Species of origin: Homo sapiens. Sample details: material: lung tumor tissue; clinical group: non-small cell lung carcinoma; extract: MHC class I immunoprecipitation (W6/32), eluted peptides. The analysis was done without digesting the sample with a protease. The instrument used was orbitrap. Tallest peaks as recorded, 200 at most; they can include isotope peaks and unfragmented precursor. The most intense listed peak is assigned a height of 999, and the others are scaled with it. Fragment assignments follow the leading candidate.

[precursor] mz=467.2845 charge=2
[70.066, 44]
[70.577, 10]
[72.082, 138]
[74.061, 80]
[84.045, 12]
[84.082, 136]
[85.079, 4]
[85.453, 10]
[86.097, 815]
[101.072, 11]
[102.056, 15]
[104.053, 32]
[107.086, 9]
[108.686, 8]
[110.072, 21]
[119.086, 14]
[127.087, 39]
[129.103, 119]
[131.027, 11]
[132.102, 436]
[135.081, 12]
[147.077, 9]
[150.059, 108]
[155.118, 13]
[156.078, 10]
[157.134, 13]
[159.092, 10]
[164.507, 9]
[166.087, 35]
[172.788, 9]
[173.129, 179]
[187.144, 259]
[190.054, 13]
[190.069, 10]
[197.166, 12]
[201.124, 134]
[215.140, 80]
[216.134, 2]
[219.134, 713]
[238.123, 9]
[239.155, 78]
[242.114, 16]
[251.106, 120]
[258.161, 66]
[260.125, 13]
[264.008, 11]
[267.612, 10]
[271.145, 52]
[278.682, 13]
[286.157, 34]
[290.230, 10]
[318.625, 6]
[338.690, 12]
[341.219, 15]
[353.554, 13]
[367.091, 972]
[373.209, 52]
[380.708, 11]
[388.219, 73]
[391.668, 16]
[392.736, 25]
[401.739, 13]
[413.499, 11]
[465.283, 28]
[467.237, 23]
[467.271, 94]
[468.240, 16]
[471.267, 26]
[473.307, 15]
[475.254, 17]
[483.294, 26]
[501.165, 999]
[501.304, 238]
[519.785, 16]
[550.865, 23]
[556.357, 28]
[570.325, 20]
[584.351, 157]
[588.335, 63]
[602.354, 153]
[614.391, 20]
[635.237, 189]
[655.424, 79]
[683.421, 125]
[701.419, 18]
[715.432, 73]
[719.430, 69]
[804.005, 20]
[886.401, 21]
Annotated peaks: 74.061 (a1), 84.082 (immonium K-NH3), 86.097 (immonium L/I), 132.102 (y1), 187.144 (a2), 201.124 (y2-H2O), 215.140 (b2), 219.134 (y2), 242.114 (int STA-H2O), 260.125 (int STA), 373.209 (int STAI), 388.219 (int KSTA), 392.736 (b8-H2O^2+), 401.739 (b8^2+), 602.354 (b6), 701.419 (y7-H2O), 715.432 (b7), 719.430 (y7)
Ranking: {"TIKSTAISL": 0.60}